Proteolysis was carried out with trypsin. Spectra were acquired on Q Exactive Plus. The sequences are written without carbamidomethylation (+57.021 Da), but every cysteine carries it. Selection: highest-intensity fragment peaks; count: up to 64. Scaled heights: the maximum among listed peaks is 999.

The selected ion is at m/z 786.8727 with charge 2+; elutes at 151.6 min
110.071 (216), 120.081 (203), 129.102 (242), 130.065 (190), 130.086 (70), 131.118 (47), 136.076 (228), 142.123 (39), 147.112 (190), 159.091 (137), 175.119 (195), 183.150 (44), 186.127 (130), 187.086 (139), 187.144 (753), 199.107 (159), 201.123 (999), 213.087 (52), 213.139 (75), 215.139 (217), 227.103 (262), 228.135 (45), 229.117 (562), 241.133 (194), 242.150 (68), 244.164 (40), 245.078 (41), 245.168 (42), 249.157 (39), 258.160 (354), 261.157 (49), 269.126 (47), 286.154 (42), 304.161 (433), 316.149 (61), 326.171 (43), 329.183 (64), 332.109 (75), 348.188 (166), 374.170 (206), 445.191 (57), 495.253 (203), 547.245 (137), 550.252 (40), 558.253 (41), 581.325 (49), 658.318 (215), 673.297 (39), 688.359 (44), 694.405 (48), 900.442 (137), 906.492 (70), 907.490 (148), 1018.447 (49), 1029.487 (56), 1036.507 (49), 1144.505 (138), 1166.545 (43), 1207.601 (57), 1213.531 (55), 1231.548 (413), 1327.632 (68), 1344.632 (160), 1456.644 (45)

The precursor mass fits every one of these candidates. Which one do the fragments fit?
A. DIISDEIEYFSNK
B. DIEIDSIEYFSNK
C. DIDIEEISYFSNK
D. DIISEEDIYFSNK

DIISDEIEYFSNK, listed as A. Matching b and y ions: 12 for A, 9 for B, 7 for C and 9 for D.

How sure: near certain, 99%
Identified fragments: y1 = 147.11 | y2 = 261.16 | y3 = 348.19 | y4 = 495.25 | y5 = 658.32 | y7 = 900.44 | y8 = 1029.49 | y9 = 1144.51 | y10 = 1231.55 | y11 = 1344.63 | b2 = 229.12 | b6 = 673.30 | y1-H2O = 129.10 | y1-NH3 = 130.09 | y10-H2O = 1213.53 | a2 = 201.12 | internal-DE = 245.08 | internal-ISD = 316.15 | internal-SDE = 332.11 | internal-ISDE = 445.19 | imm. F = 120.08 | imm. Y = 136.08